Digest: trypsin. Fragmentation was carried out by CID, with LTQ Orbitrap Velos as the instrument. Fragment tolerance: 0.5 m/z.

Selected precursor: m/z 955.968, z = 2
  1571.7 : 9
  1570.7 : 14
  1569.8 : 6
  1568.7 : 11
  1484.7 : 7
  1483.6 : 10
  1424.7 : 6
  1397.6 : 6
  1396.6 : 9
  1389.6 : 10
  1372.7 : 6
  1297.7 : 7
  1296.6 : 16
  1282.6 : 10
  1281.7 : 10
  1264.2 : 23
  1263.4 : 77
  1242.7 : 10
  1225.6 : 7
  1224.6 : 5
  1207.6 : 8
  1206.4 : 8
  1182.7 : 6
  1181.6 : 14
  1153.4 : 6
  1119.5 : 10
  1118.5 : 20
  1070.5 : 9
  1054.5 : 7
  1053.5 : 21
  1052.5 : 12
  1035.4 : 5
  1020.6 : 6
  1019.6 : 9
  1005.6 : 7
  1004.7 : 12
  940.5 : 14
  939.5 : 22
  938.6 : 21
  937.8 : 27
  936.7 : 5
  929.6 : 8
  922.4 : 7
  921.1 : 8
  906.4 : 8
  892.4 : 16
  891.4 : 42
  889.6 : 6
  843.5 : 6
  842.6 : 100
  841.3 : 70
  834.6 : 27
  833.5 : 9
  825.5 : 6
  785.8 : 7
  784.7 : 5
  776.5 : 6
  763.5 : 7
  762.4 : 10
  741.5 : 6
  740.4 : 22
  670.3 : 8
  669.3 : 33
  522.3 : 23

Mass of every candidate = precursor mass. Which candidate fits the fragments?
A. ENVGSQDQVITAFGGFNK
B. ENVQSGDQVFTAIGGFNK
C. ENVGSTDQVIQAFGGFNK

ENVGSQDQVITAFGGFNK, option A. Matches (b and y ions) = 15 for A, 9 for B and 10 for C.

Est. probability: 99%
Peaks accounted for:
  522.3 y5
  669.3 y6
  740.4 y7
  841.3 y8
  1053.5 y10
  1181.6 y11
  1296.6 y12
  1424.7 y13
  1568.7 y15
  834.6 y16 2+
  891.4 y17 2+
  1070.5 b10
  1242.7 b12
  1389.6 b13
  1035.4 y10-H2O
  825.5 y16-H2O 2+
  1052.5 b10-H2O
  1224.6 b12-H2O
  1225.6 b12-NH3
  1372.7 b13-NH3
  670.3 y6 isotope
  741.5 y7 isotope
  1054.5 y10 isotope
  1182.7 y11 isotope
  1297.7 y12 isotope
  1569.8 y15 isotope